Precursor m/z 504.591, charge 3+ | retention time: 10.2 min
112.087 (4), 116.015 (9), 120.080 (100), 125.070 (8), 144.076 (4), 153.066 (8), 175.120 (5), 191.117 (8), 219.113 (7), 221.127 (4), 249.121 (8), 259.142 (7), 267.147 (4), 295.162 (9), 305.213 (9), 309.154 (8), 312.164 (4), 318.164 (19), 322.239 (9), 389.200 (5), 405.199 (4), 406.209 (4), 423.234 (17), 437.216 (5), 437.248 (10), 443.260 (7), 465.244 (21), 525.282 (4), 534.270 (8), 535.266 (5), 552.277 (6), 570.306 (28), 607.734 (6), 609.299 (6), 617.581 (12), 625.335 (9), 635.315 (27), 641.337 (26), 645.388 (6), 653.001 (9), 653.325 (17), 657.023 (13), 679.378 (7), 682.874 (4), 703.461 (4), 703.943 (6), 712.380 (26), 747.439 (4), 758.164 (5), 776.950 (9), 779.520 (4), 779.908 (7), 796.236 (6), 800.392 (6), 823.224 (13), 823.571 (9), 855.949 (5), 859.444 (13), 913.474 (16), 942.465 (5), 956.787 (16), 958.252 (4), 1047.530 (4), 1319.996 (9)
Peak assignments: 175.12 y1, 423.23 y3, 570.31 y4, 641.34 y5, 712.38 y6, 859.44 y7, 1047.53 y9, 465.24 b1, 552.28 b2, 653.33 b3, 800.39 b4, 942.47 b6, 259.14 y2-NH3, 406.21 y3-NH3, 312.16 y5-H2O++, 534.27 b2-H2O, 635.32 b3-H2O, 437.25 a1, 625.34 a3, 191.12 internal-FA-CO, 219.11 internal-FA, 221.13 internal-TF-CO, 249.12 internal-TF, 437.22 internal-FAAF, 112.09 immonium R-NH3, 120.08 immonium F, 305.21 cleaved tag
Sequences that fit: {"[TMTpro]-C[Carbamidomethyl]STFAAFFTR": "high"}
Modified residues: a TMTpro tag on the N-terminus and carbamidomethylation on C1
Molecular formula: C63[13C]7H103N15[15N]2O18S
Explained intensity: 58%
Backbone bonds with an ion: 8 of 9
Protein: Transketolase (TKT, P29401)
Residues whose order the peaks leave open: F8-T9

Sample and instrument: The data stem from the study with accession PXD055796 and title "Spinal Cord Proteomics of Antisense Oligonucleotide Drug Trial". The sample analysed here came from Homo sapiens. Conditions of this sample: run type: fraction series; material: spinal cord tissue; extract: high-pH reversed-phase peptide fraction; fraction: 25. Digestion was done with trypsin. The peptide ions were fragmented by HCD; the mass spectrometer was Orbitrap Astral.